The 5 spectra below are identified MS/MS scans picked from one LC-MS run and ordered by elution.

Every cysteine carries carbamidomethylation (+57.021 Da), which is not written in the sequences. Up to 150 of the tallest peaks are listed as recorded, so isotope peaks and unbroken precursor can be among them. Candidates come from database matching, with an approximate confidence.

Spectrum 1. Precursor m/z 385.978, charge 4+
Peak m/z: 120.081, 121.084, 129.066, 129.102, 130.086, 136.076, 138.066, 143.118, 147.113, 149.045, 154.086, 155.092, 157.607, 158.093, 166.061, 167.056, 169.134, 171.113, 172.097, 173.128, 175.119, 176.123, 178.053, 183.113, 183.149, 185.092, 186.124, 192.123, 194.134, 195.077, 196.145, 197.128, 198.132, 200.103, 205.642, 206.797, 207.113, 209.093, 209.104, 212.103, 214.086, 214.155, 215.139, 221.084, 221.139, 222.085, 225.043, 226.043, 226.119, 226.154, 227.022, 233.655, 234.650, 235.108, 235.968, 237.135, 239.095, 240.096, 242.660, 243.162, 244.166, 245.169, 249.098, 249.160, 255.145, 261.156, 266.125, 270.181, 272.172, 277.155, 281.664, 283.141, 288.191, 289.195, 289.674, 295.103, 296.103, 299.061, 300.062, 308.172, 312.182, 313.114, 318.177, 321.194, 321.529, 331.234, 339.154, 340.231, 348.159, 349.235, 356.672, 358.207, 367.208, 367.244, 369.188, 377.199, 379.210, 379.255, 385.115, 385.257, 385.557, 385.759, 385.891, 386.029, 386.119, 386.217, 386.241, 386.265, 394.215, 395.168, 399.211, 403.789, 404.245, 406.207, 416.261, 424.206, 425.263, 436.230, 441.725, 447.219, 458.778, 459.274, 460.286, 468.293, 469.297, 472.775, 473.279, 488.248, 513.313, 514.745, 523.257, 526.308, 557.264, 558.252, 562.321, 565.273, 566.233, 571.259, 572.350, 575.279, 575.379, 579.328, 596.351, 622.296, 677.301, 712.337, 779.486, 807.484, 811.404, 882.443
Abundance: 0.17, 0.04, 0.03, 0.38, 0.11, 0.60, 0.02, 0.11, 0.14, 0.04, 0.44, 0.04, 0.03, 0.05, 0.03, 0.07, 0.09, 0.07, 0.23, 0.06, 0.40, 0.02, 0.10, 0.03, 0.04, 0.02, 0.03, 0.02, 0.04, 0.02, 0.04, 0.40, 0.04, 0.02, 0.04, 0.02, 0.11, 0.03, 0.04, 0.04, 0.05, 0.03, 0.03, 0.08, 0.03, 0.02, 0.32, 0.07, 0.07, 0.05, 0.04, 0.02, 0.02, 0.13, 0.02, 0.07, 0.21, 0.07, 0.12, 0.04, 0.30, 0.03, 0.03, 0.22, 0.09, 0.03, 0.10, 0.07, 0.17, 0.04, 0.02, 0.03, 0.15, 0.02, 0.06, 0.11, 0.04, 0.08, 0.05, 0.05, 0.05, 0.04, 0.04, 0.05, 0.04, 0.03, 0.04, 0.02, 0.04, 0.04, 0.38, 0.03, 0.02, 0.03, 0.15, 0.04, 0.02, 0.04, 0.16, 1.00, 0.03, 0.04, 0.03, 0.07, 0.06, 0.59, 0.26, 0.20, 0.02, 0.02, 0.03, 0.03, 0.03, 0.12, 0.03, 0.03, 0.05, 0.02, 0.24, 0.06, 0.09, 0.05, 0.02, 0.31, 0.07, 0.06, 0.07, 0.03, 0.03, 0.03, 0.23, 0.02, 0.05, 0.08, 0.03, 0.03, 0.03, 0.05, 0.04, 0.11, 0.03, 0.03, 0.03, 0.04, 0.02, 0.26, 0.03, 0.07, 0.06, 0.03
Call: GKRPSPLAHQPVPR via the M+1 peak 85%
Share of listed intensity explained: 12%
Ions assigned:
175.119 → y1
468.293 → y4
272.172 → y2
255.145 → y2-17
469.297 → y4 iso1
473.279 → b9^2 iso1
807.484 → b8
472.775 → b9^2
312.182 → b6^2
158.093 → y1-17
596.351 → y5
186.124 → b2
579.328 → y5-17
358.207 → b10^3
779.486 → a8
404.245 → b8^2
367.208 → y6^2
176.123 → y1 iso1
394.215 → y7-17^2
526.308 → b5
234.650 → y4^2

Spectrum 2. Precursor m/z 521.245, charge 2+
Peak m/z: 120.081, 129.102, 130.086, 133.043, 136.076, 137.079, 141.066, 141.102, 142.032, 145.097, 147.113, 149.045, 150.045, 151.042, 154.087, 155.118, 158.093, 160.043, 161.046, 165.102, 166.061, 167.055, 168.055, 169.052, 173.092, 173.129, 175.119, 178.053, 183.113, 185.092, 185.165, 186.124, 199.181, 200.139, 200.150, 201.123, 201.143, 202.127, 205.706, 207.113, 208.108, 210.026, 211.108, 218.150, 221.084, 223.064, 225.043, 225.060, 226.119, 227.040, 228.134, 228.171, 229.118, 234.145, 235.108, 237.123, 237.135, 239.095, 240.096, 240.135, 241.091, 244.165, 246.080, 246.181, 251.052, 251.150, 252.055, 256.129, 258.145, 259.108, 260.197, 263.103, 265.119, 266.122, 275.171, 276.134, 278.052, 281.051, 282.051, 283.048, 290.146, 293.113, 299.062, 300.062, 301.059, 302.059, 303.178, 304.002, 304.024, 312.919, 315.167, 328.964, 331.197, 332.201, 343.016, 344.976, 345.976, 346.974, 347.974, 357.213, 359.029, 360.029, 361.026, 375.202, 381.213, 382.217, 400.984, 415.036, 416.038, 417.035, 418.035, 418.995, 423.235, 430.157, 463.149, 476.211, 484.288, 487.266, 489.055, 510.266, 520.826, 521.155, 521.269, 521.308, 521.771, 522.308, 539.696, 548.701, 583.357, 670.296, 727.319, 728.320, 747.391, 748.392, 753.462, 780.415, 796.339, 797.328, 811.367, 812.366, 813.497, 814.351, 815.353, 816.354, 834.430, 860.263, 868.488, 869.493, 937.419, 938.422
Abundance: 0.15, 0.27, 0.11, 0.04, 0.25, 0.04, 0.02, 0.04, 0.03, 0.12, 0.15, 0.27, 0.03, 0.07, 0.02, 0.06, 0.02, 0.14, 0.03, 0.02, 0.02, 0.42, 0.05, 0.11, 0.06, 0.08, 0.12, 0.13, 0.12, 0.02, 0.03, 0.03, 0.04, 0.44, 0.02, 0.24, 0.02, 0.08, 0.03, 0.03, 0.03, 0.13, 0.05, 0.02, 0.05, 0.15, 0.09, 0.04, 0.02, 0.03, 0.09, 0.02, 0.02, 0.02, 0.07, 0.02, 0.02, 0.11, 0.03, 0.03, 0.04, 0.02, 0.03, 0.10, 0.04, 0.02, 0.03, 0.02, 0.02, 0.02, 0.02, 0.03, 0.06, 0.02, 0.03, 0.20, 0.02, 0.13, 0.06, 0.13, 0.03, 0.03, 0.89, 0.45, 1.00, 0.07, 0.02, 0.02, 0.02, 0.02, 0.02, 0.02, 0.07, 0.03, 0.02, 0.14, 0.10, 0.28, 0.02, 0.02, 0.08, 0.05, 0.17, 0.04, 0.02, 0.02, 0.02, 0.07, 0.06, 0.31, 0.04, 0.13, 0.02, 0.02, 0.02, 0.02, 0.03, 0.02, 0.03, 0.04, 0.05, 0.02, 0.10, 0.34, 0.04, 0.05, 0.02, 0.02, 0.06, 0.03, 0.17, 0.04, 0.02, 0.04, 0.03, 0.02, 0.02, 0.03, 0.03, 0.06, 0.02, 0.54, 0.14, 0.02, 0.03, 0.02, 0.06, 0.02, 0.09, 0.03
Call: NLSGCSFTR 90%
Share of listed intensity explained: 16%
Ions assigned:
814.351 → y7
200.139 → a2
727.319 → y6
120.081 → imm. F
815.353 → y7 iso1
175.119 → y1
228.134 → b2
211.108 → b2-17
510.266 → y4
133.043 → imm. C(cam)
728.320 → y6 iso1
670.296 → y5
797.328 → y7-17
201.143 → a2 iso1
315.167 → b3
423.235 → y3
158.093 → y1-17
816.354 → y7 iso2
796.339 → y7-18

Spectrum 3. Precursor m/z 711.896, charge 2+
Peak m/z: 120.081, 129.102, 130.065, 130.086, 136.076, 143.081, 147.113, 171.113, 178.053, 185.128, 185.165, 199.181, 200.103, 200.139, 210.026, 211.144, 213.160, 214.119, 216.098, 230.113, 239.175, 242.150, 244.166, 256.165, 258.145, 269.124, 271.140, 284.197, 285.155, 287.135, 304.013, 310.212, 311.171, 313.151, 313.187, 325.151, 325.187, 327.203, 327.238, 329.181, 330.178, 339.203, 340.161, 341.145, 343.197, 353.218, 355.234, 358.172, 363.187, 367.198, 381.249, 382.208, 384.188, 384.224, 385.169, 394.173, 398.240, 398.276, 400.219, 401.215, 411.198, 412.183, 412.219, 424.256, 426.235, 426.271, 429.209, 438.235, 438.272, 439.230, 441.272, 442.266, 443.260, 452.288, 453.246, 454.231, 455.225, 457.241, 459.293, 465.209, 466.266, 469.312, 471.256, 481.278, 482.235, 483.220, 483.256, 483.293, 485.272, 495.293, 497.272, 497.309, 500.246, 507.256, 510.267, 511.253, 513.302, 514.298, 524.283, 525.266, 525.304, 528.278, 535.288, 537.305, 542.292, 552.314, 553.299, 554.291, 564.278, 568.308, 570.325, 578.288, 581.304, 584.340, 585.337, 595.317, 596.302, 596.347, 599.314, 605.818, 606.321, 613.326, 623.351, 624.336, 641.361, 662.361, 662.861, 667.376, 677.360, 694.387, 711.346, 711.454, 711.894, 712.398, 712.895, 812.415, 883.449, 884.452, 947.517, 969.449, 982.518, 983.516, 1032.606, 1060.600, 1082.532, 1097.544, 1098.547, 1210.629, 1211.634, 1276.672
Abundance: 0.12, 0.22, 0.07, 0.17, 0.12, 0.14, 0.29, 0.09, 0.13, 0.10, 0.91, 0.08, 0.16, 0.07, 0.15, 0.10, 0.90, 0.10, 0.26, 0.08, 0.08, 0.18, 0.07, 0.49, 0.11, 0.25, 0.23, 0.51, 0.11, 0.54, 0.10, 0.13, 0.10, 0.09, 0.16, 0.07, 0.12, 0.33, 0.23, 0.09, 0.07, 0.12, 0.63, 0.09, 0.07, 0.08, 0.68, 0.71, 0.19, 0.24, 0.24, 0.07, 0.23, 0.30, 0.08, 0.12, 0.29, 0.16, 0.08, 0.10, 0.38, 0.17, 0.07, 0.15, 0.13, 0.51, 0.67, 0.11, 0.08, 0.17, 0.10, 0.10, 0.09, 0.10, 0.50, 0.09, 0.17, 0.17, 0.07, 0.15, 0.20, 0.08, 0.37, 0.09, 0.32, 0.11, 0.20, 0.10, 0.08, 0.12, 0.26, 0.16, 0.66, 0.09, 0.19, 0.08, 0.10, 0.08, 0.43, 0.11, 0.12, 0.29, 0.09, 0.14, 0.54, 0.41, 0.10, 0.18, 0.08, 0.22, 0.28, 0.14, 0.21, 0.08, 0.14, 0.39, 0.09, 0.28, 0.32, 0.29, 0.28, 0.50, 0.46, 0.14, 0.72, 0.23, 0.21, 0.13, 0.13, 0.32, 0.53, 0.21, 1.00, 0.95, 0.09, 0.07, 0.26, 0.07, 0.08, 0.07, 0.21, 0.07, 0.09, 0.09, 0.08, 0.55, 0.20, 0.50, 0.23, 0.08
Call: VLIDVANTVISEK with a sodium ion in place of a proton (+21.982 Da) (unlocalised) 90%
Ions assigned:
711.894 → precursor^2
712.398 → precursor^2 iso1
185.165 → a2
213.160 → b2
1097.544 → y10
1210.629 → y11
605.818 → y11^2
147.113 → y1
606.321 → y11^2 iso1
883.449 → y8
662.361 → y12^2
1211.634 → y11 iso1
129.102 → y1-18
982.518 → y9
662.861 → y12^2 iso1
1098.547 → y10 iso1
130.086 → y1-17
441.272 → b4
712.895 → precursor^2 iso2
385.169 → y3
1276.672 → b12
812.415 → y7
983.516 → y9 iso1
884.452 → y8 iso1

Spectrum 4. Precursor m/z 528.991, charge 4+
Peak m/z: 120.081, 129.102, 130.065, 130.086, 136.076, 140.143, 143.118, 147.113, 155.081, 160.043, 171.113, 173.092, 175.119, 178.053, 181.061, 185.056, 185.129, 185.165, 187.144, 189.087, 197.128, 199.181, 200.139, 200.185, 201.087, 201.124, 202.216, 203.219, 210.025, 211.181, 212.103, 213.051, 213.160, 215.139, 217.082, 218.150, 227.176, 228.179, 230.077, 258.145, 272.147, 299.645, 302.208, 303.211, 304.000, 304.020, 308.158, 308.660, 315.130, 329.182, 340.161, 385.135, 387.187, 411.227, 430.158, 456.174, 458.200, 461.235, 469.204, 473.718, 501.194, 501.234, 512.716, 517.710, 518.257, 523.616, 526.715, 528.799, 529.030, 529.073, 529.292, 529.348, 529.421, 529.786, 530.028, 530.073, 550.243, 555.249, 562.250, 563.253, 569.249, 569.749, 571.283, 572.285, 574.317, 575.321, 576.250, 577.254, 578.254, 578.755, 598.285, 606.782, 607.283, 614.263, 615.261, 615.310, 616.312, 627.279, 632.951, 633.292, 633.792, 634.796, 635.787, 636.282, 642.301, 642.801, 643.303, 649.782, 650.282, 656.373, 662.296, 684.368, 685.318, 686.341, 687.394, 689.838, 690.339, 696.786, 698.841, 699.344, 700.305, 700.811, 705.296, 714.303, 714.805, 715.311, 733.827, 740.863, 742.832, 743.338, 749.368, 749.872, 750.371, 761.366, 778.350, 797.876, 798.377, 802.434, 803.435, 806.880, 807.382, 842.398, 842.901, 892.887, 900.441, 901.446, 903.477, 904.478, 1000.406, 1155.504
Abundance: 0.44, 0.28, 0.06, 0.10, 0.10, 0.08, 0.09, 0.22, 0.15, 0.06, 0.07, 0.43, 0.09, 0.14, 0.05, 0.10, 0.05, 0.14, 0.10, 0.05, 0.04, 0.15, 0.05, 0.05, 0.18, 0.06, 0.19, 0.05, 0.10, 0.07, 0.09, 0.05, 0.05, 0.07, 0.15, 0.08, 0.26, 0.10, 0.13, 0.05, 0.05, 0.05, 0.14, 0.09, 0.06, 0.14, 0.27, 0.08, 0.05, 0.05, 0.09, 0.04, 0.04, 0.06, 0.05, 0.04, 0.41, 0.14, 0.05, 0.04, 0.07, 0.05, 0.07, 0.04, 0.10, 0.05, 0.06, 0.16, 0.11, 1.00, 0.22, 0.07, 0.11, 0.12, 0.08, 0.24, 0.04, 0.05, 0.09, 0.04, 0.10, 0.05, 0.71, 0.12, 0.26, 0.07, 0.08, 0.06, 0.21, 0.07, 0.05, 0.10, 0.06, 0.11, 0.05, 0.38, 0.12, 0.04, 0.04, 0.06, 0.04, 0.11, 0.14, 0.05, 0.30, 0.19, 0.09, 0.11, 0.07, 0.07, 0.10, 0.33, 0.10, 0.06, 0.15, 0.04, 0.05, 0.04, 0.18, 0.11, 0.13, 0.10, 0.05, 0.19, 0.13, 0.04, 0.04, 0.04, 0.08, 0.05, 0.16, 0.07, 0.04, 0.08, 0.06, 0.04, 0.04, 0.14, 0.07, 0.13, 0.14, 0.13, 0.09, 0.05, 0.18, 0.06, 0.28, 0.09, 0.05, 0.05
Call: AEDNADTLALVFEAPNQEK with a calcium ion in place of two protons (+37.947 Da) (unlocalised) 90%
Ions assigned:
120.081 → imm. F
173.092 → a2
615.310 → y5
642.301 → y11^2
129.102 → y1-18
308.158 → y5^2
147.113 → y1
642.801 → y11^2 iso1
201.087 → b2
698.841 → y12^2
749.368 → y13^2
807.382 → y14^2 iso1
806.880 → y14^2
842.398 → y15^2
616.312 → y5 iso1
699.344 → y12^2 iso1
606.782 → y10^2
130.086 → y1-17
518.257 → y4
842.901 → y15^2 iso1
643.303 → y11^2 iso2
340.161 → int. PNQ
308.660 → y5^2 iso1
501.194 → b5
749.872 → y13^2 iso1
686.341 → y6
607.283 → y10^2 iso1
633.292 → y11-18^2
469.204 → int. PNQE
598.285 → y5-17
430.158 → b4
1000.406 → y8
501.234 → y4-17
299.645 → y5-17^2
690.339 → y12-18^2 iso1
258.145 → y2-18
750.371 → y13^2 iso2
689.838 → y12-18^2
797.876 → y14-18^2
633.792 → y11-18^2 iso1
550.243 → y9^2
798.377 → y14-18^2 iso1
387.187 → y3-17

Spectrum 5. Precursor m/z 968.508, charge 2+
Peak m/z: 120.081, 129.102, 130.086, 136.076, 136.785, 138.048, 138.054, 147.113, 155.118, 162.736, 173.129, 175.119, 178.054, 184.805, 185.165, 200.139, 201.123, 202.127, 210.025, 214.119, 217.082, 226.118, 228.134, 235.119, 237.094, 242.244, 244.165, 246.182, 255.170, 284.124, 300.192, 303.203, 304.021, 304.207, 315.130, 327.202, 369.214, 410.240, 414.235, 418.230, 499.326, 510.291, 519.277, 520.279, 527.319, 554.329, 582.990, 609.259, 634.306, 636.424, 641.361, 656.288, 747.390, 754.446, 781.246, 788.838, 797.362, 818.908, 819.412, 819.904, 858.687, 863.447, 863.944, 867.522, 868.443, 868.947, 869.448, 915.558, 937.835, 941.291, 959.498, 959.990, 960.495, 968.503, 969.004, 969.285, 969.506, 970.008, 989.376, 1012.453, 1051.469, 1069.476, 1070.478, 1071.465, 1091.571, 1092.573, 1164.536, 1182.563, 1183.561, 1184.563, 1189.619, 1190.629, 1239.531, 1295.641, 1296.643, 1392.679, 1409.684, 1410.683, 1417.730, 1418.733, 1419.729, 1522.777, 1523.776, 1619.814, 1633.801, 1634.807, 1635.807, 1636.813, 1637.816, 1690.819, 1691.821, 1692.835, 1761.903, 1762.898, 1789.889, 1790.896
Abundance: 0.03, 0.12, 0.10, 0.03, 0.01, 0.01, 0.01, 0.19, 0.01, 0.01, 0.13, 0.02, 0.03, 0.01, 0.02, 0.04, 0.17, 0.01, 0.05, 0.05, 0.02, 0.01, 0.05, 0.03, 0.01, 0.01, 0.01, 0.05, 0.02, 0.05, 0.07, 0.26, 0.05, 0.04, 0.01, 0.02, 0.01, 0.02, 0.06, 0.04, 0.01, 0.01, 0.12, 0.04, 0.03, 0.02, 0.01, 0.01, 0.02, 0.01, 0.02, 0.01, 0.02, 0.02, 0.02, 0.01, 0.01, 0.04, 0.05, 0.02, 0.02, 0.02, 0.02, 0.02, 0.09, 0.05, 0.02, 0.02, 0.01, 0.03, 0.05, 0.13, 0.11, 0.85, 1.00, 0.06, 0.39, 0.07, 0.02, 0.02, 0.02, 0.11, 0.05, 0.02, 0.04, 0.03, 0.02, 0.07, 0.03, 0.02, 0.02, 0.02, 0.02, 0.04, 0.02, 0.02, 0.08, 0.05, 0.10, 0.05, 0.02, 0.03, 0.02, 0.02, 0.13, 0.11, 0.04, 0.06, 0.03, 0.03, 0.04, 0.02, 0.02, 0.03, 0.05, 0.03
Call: SLVNLNLLGNELDTDGVK plus a sodium ion in place of a proton (+21.982 Da), site not determined 90%
Ions assigned:
969.004 → precursor^2 iso1
968.503 → precursor^2
969.506 → precursor^2 iso2
303.203 → y3
147.113 → y1
201.123 → b2
959.990 → precursor-17^2
1633.801 → b15
173.129 → a2
129.102 → y1-18
519.277 → y5
960.495 → precursor-17^2 iso1
1634.807 → b15 iso1
1069.476 → y10
1417.730 → b13
130.086 → y1-17
868.443 → y16^2
1409.684 → y13
1182.563 → y11
970.008 → precursor^2 iso3
300.192 → b3
414.235 → b4
1636.813 → y15
1418.733 → b13 iso1
214.119 → int. VN
868.947 → y16^2 iso1
1410.683 → y13 iso1
959.498 → precursor-18^2
246.182 → y2
228.134 → int. NL
1789.889 → b17
819.412 → y15^2 iso1
1070.478 → y10 iso1
1295.641 → y12
818.908 → y15^2
304.207 → y3 iso1
1691.821 → b16 iso1
418.230 → y4
520.279 → y5 iso1
1635.807 → b15 iso2
200.139 → int. NL-28
1183.561 → y11 iso1
1690.819 → b16
527.319 → b5
1790.896 → b17 iso1
1522.777 → y14
1762.898 → a17 iso1
1637.816 → y15 iso1
747.390 → y7
634.306 → y6
1761.903 → a17
1189.619 → b11
217.082 → int. DT
1523.776 → y14 iso1
869.448 → y16^2 iso2
1296.643 → y12 iso1
1051.469 → y10-18
1190.629 → b11 iso1
1692.835 → b16 iso2
754.446 → b7
1184.563 → y11 iso2
327.202 → int. LVN
867.522 → b8
1012.453 → y9
641.361 → b6
1419.729 → b13 iso2
510.291 → b5-17
202.127 → b2 iso1
499.326 → a5

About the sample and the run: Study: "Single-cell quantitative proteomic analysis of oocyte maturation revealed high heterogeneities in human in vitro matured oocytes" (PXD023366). Sample species: Homo sapiens. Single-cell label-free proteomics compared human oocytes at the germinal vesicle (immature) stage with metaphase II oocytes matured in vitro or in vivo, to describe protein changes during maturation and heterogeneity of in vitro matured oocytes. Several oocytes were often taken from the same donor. Conditions of this sample: material: oocyte (single cell); time: metaphase II; treatment: in vitro maturation. Proteins were subjected to digestion with trypsin. Note that the data were acquired on Q Exactive HF with HCD fragmentation.